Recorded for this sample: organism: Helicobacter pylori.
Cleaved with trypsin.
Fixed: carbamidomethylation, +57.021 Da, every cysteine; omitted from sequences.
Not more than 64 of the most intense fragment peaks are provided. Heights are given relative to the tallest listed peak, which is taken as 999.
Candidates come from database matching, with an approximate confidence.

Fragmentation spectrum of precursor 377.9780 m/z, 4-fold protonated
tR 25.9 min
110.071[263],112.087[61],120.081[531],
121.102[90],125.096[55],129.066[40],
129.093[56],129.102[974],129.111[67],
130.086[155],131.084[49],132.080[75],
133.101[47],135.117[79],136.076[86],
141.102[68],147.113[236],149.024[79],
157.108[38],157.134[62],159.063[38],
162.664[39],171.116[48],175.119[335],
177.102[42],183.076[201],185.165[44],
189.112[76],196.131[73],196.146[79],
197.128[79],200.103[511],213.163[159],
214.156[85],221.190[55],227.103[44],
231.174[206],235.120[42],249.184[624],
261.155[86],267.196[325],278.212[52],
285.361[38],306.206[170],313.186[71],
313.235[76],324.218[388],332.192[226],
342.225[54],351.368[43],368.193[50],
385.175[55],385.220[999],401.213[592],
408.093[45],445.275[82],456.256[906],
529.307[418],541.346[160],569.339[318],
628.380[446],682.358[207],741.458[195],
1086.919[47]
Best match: RLDALAQIVKPER (99%)
Formula: C66H117N21O19 | Theoretical neutral mass: 1507.8835 Da | Precursor error: -0.4 ppm | Explained intensity: 39% | Bond coverage: 8 of 12 | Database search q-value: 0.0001 | Neutral mass: 1507.883 Da
Peak assignments: 385.22 b3, 456.26 b4, 401.21 y3, 628.38 y5, 529.31 y4, 175.12 y1, 569.34 b5, 741.46 y6, 541.35 a5, 313.19 LAQ internal, 129.11 a1, 112.09 imm R-17, 368.19 b3-17, 157.11 y1-18